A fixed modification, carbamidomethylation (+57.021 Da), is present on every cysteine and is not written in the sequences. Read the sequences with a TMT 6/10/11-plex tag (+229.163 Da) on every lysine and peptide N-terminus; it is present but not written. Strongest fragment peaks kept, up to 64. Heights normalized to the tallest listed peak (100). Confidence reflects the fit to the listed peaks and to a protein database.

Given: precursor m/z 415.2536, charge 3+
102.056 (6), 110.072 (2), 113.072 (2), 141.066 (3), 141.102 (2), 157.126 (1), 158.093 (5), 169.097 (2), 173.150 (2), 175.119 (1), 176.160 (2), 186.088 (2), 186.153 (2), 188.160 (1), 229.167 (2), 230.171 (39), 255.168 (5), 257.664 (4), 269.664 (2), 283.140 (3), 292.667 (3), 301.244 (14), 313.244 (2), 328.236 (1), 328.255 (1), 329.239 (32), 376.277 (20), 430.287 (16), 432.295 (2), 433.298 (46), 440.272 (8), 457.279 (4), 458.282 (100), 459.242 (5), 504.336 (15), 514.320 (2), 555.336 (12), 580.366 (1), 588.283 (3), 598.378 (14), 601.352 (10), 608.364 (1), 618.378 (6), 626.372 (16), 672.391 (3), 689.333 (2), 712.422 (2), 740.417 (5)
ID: VEPANAGK, probability 99%
Elemental formula: C49[13C]8H96N12[15N]2O16 | Error: +4.2 ppm | Bonds covered: 7 of 7 | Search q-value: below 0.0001 | Order not fixed by the main ion series: none
Ions assigned: y1 = 376.277, y2 = 433.298, y3 = 504.336, y4 = 618.378, b1 = 329.239, b2 = 458.282, b3 = 555.336, b4 = 626.372, b5 = 740.417, y4-NH3 = 601.352, y5-NH3 = 672.391, b2-H2O = 440.272, b4-H2O = 608.364, a1 = 301.244, a2 = 430.287, a4 = 598.378, a5 = 712.422, int PA-CO = 141.102, int AN-CO = 158.093, int PA = 169.097, int AN = 186.088, int PAN = 283.140, immonium E = 102.056, whole tag = 230.171

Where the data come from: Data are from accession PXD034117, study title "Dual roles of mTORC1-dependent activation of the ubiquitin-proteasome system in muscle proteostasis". Species sampled: Mus musculus. Experimental condition: material: skeletal muscle. Enzymatic digestion was performed using trypsin. Which instrument? Q Exactive HF.